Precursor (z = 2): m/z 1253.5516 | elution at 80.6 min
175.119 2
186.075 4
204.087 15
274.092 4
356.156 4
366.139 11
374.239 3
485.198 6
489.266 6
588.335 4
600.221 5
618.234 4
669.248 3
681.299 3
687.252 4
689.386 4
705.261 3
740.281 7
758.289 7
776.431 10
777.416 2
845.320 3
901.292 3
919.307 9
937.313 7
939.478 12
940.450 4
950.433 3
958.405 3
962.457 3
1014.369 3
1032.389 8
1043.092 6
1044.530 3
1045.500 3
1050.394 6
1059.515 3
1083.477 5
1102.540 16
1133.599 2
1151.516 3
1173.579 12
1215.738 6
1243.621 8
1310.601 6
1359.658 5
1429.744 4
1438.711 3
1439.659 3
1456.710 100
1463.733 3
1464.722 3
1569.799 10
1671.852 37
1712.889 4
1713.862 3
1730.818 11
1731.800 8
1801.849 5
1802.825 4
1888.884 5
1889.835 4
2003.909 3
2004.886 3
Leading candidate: not identified
Precursor neutral mass: 2505.089 Da

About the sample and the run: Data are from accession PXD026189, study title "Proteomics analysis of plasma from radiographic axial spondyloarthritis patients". The sample comes from Homo sapiens. Sample conditions: material: depleted plasma; time: baseline; treatment: none (pre-treatment); clinical group: axial spondyloarthritis, non-responder. Proteins were cut into peptides with trypsin. Spectra from Q Exactive HF.